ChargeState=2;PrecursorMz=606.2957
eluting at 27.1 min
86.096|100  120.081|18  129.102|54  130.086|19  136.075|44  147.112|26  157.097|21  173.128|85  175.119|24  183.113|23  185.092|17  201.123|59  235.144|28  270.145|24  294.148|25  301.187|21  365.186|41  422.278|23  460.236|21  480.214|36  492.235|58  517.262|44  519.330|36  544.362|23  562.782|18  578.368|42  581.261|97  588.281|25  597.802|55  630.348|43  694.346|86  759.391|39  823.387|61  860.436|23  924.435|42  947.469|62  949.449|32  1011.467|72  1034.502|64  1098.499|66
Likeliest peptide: ISSTEITDAM[+15.9949]K (99%)
Modified residues: oxidation on M10
Monoisotopic mass: 1210.5751 Da
Mass error: +1.4 ppm
Matched intensity: 72%
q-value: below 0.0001
Measured neutral mass: 1210.577 Da
Order not shown by the fragments: none
Peak identities:
L/I immonium	86.10
y5	581.26
y6	694.35
a2	173.13
y9	1011.47
y10	1098.50
y10-CH4SO	1034.50
y9-CH4SO	947.47
y7	823.39
b2	201.12
y1-H2O	129.10
y5-CH4SO	517.26
y6-CH4SO	630.35
y8	924.44
y3	365.19
y7-CH4SO	759.39
y4	480.21
y1	147.11
y2	294.15
b3-H2O	270.15
y8-CH4SO	860.44
b2-H2O	183.11
y3-CH4SO	301.19
y1-NH3	130.09

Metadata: The biological source of the sample is Lathyrus oleraceus. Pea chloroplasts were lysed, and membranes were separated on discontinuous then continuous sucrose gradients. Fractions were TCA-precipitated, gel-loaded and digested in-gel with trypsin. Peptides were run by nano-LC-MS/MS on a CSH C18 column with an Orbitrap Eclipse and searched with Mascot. Conditions of this sample: material: chloroplast membrane fraction; extract: sucrose gradient membrane fraction, in-gel tryptic digest. The digest was prepared with trypsin. The instrument in this experiment was Orbitrap Eclipse.